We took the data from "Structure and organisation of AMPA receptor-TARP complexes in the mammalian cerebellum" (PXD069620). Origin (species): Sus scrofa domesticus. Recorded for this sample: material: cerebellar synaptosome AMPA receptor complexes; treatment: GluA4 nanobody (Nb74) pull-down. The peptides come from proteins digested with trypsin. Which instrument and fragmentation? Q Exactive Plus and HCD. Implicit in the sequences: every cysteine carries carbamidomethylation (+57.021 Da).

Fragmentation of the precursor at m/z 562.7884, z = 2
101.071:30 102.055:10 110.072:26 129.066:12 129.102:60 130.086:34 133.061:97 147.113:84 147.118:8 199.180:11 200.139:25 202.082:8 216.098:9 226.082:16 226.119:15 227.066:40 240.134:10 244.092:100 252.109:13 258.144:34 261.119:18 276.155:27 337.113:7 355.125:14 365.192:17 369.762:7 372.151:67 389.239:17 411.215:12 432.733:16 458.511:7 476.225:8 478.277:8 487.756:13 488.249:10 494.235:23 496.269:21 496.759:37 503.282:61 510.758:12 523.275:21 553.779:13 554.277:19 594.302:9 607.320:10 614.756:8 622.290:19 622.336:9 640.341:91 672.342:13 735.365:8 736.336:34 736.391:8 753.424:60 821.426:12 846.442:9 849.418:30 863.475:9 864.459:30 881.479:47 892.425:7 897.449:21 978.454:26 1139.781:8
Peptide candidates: {"DQQLHNLEK": "99%"}
Modifications: none
Elemental formula: C47H77N15O17
Error: +0.1 ppm
Cleavages seen: 7 of 8
Taxon: Sus scrofa
Order not shown by the fragments: D1-Q2
Identified fragments:
y1 147.113
y2 276.155
y3 389.239
y4 503.282
y5 640.341
y6 753.424
y7 881.479
b2 244.092
b3 372.151
b5 622.290
b6 736.336
b7 849.418
b8 978.454
y1-H2O 129.102
y1-NH3 130.086
y2-H2O 258.144
y5-H2O 622.336
y6-NH3 736.391
y7-H2O 863.475
y7-NH3 864.459
y7-NH3++ 432.733
y8-H2O++ 496.269
y8-NH3++ 496.759
b2-H2O 226.082
b2-NH3 227.066
b3-NH3 355.125
a2 216.098
a5 594.302
a7 821.426
parent-H2O++ 553.779
parent-NH3++ 554.277
internal-HN 252.109
internal-LHN 365.192
internal-LHNL 478.277
internal-HNLE 494.235
Imm-Q 101.071
Imm-E 102.055
Imm-H 110.072